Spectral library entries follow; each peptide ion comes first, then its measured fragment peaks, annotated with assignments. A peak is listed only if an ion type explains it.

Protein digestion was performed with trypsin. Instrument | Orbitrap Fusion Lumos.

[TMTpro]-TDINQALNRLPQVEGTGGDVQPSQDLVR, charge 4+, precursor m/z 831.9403
<pre>
175.118 46 <y1>
226.118 44 <internal-PQ>
331.123 38 <internal-SQD>
387.270 103 <y3>
407.723 133 <y7(2+)>
462.747 74 <y8-H2O(2+)>
502.298 50 <y4>
521.287 175 <b2>
630.355 38 <y5>
634.371 92 <b3>
665.871 253 <b9(2+)>
717.386 115 <y6>
722.414 323 <b10(2+)>
748.413 67 <b4>
797.414 41 <y7-NH3>
814.439 999 <y7>
834.968 432 <b12(2+)>
876.475 58 <b5>
884.503 194 <b13(2+)>
924.481 38 <y8-H2O>
925.472 124 <y8-NH3>
942.496 185 <y8>
949.023 243 <b14(2+)>
977.533 68 <b15(2+)>
1028.059 44 <b16(2+)>
1041.564 70 <y9>
1133.584 39 <b19-H2O(2+)>
1134.085 87 <b19-NH3(2+)>
1142.592 266 <b19(2+)>
1192.125 49 <b20(2+)>
1213.613 39 <y11>
1270.631 64 <y12>
</pre>
Certainty: almost certain, 99%

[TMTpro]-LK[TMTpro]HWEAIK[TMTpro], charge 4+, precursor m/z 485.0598
<pre>
110.071 153 <immonium H>
159.092 451 <immonium W>
305.214 102 <whole tag>
316.128 59 <internal-WE>
329.892 69 <b3(3+)>
390.304 41 <a1>
391.917 107 <b4(3+)>
418.299 98 <b1>
425.804 519 <b2(2+)>
434.932 198 <b5(3+)>
451.320 435 <y1>
494.333 999 <b3(2+)>
564.404 234 <y2>
587.368 101 <b4(2+)>
635.442 289 <y3>
651.894 82 <b5(2+)>
687.414 67 <b6(2+)>
746.474 40 <y4-H2O>
764.484 116 <y4>
950.567 30 <y5>
</pre>
Certainty: almost certain, 99%

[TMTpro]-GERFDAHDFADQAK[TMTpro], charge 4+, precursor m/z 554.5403
<pre>
120.081 187 <immonium F>
373.196 131 <b7(3+)>
411.537 999 <b8(3+)>
451.320 584 <y1>
455.242 167 <b5(2+)>
460.560 138 <b9(3+)>
484.237 134 <b10(3+)>
490.759 374 <b6(2+)>
522.363 373 <y2>
522.583 134 <b11(3+)>
559.290 154 <b7(2+)>
616.803 690 <b8(2+)>
633.387 137 <y3-NH3>
650.414 96 <y3>
690.336 74 <b9(2+)>
725.855 135 <b10(2+)>
765.440 76 <y4>
783.370 293 <b11(2+)>
</pre>
Certainty: almost certain, 99%

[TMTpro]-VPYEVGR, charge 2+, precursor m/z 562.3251
<pre>
158.092 91 <y1-NH3>
175.119 231 <y1>
215.114 105 <y2-NH3>
232.140 71 <y2>
233.128 73 <internal-PY-CO>
261.123 134 <internal-PY>
305.214 178 <whole tag>
314.182 82 <y3-NH3>
331.208 479 <y3>
376.288 332 <a1>
390.165 438 <internal-PYE>
404.283 873 <b1>
443.225 41 <y4-NH3>
460.252 53 <y4>
489.233 192 <internal-PYEV>
546.257 39 <internal-PYEVG>
623.314 38 <y5>
664.399 204 <b3>
703.339 276 <y6-NH3>
720.366 999 <y6>
765.449 43 <a4>
793.441 370 <b4>
892.512 69 <b5>
</pre>
Certainty: almost certain, 99%

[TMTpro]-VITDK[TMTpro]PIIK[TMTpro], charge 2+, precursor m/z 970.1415
<pre>
305.215 340 <whole tag>
376.288 263 <a1>
404.282 833 <b1>
451.320 765 <y1>
517.366 454 <b2>
564.403 246 <y2>
603.923 604 <y5(2+)>
688.442 216 <b7(2+)>
711.962 256 <y7(2+)>
733.442 676 <b4>
744.986 269 <b8(2+)>
768.506 261 <y8(2+)>
774.541 999 <y4>
961.141 220 <parent-H2O(2+)>
1137.747 161 <a5>
1165.744 742 <b5>
1206.843 613 <y5>
1375.879 289 <b7>
1422.917 242 <y7>
1488.963 274 <b8>
1536.004 283 <y8>
</pre>
Certainty: almost certain, 99%